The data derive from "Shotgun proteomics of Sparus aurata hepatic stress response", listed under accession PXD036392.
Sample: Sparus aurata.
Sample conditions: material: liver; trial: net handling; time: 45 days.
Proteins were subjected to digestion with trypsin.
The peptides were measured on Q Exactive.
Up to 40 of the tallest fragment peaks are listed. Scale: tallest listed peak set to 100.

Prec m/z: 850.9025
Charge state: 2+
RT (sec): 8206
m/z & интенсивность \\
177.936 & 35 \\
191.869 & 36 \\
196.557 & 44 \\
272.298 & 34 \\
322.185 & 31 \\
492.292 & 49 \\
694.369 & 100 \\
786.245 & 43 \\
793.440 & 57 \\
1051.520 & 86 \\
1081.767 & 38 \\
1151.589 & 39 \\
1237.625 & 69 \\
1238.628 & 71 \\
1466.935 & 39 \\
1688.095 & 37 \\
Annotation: {"492.29": "y(4)", "694.37": "y(6) +AM", "793.44": "y(7) +V", "1051.52": "y(9) +EE", "1237.63": "y(11) +SV", "1238.63": "y(11) 13C"}
Interpretation: STSGMSVEEVAMGFIR (probable)
Chemical formula: C71H117N19O25S2 | Calculated monoisotopic mass: 1699.7909 Da | Error: -0.3 ppm | Backbone bonds with an ion: 5 of 15 | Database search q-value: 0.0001 | From protein: 5-oxoprolinase, ATP-hydrolysing (OPLAH, A0A671WEW8) | Organism: Sparus aurata | Stretches of unproven order: S1-M5, S6-V7, A11-M12, G13-R16